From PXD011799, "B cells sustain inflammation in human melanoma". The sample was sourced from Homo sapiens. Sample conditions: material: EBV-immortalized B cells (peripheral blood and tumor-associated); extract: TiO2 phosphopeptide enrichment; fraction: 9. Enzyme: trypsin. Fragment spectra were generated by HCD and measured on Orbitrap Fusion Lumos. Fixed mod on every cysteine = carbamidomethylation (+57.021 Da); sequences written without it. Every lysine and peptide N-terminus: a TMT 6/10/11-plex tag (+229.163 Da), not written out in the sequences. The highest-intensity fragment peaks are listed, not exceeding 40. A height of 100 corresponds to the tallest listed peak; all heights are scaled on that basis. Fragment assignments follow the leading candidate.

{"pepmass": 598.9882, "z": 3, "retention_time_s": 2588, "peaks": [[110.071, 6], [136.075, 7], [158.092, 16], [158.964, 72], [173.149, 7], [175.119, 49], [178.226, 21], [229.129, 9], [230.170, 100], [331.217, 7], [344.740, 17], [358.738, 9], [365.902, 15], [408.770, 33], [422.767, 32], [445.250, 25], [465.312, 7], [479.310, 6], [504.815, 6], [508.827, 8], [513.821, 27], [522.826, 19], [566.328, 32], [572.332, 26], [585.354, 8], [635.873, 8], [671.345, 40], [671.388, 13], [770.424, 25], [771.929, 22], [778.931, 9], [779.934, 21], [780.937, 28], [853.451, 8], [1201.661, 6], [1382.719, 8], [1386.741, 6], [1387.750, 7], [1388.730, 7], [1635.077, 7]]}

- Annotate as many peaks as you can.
  175.119 (y(1)), 445.250 (y(4)), 671.345 (y(6)), 358.738 (b(2)++), 422.767 (b(3)++), 479.310 (b(4)++), 158.092 (y(1)-NH3), 229.129 (y(2)-NH3), 853.451 (y(8)-H3PO4), 513.821 (b(5)-H3PO4++), 331.217 (a(1)), 566.328 (parent-H3PO4+++), 230.170 (intact tag)

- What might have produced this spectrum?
  EKQLS(ph)PEAQAR
Confidence in the match: 99%

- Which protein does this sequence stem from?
  PHD finger protein 14 (PHF14, O94880), residues 526 to 536.

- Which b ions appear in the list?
  b2, b3 and b4.

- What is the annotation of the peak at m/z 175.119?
  That peak, m/z 175.119, is y(1): the last residue (R), charge 1+.

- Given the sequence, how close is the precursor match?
  Expected m/z 598.9887; deviation -0.8 ppm.